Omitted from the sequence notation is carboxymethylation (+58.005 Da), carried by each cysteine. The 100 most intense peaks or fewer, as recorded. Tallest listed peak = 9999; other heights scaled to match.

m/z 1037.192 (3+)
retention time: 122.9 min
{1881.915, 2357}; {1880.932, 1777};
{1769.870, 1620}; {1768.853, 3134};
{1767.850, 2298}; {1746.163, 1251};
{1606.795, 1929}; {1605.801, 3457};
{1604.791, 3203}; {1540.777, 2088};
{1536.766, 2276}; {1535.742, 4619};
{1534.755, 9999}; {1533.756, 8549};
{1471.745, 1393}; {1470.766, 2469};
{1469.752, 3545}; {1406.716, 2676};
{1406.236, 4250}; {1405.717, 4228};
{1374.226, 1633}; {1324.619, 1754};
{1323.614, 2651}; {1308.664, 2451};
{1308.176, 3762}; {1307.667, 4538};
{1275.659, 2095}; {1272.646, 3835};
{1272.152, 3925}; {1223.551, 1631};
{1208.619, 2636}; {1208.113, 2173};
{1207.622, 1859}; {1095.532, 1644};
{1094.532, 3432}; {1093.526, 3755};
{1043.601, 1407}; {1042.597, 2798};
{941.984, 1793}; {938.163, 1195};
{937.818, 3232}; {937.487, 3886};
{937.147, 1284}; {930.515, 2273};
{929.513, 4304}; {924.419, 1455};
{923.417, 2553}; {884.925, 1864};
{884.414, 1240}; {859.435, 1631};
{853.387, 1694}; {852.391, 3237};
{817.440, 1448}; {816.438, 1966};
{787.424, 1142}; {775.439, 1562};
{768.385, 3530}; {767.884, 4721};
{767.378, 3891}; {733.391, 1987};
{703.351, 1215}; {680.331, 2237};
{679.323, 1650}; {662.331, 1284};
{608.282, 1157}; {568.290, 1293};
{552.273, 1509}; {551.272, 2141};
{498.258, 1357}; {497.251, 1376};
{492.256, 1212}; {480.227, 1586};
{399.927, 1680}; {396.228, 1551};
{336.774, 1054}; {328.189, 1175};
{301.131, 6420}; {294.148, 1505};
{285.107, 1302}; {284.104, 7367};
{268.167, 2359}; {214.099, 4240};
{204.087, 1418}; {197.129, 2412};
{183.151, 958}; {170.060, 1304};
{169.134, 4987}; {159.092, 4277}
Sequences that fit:
- WNPVAGASGYLILYAPLTEGLAGDEKEM(+15.99)K 99%
Theoretical neutral mass: 3108.5478 Da
Intensity explained: 55%
Cleavages seen: 14 of 28
Explained peaks: 159.09 -> immonium W; 268.17 -> PVA internal; 284.10 -> b2-NH3; 285.11 -> b2-NH3 iso1; 294.15 -> y2; 301.13 -> b2; 396.23 -> PVAGA internal; 480.23 -> b4-NH3; 497.25 -> b4; 498.26 -> PLTEG internal; 568.29 -> b5; 608.28 -> b6-NH3; 679.32 -> b7-NH3; 680.33 -> y5; 767.38 -> y14++; 767.88 -> y14++ iso1; 768.39 -> y14++ iso2; 852.39 -> y7; 853.39 -> y7 iso1; 923.42 -> y8; 924.42 -> y8 iso1; 937.15 -> y27+++; 937.49 -> y27+++ iso1; 937.82 -> y27+++ iso2; 1093.53 -> y10; 1094.53 -> y10 iso1; 1095.53 -> y10 iso2; 1207.62 -> y22++; 1208.11 -> y22++ iso1; 1208.62 -> y22++ iso2; 1323.61 -> y12; 1324.62 -> y12 iso1; 1469.75 -> y14-CH4SO; 1470.77 -> y14-CH4SO iso1; 1533.76 -> y14; 1534.76 -> y14 iso1; 1604.79 -> y15; 1605.80 -> y15 iso1; 1606.80 -> y15 iso2; 1767.85 -> y16; 1768.85 -> y16 iso1; 1769.87 -> y16 iso2; 1880.93 -> y17

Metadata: Organism of origin: Sus scrofa. Experimental condition: material: vocal fold; treatment: decellularized. The sample was digested using trypsin. The data come from Orbitrap Fusion.